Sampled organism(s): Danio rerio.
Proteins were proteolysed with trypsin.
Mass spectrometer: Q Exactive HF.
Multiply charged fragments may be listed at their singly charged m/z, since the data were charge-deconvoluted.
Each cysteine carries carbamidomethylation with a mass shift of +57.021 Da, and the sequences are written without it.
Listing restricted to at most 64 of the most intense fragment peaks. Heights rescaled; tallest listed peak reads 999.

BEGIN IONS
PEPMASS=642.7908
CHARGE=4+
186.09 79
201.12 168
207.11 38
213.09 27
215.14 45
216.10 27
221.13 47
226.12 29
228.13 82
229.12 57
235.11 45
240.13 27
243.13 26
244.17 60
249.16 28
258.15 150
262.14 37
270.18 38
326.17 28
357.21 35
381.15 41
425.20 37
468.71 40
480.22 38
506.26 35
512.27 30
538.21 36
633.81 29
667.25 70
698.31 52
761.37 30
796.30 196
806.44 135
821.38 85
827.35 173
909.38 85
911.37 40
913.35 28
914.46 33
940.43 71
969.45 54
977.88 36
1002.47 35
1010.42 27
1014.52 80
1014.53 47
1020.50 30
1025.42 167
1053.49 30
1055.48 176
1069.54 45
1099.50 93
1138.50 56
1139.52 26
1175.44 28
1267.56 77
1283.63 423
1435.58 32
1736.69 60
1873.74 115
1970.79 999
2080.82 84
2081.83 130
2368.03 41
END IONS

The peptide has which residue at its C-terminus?
Lysine, written K.

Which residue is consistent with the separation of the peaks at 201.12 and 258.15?
The residue matching the gap of 57.03 is glycine (G), residue mass 57.02.

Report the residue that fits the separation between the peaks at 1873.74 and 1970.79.
Peak-to-peak difference 97.05; matches proline (P), residue mass 97.05.

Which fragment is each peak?
y2 +DK (262.14); y3 +Y (425.20); y7 (911.37); y8 +N (1025.42); y9 +I (1138.50); y11 +CH (1435.58); y14 +DGE (1736.69); y15 +H (1873.74); y16 +P (1970.79); y20 (2368.03); b2 +LS (201.12); b3 +G (258.15); y17-H2O (2080.82); y17-NH3 (2081.83); b3-H2O (240.13); QP internal (226.12); VQ internal (228.13); GIV internal (270.18); SGIV internal (357.21); HIND internal (480.22)

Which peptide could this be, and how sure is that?
LSGIVQPHDGECHINDQNEYDK (confidence 99%)

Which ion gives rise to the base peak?
mz=1970.79; ion=y16; description=the last 16 residues (PHDGECHINDQNEYDK), charge 1+

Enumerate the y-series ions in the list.
y2, y3, y7, y8, y9, y11, y14, y15, y16 and y20.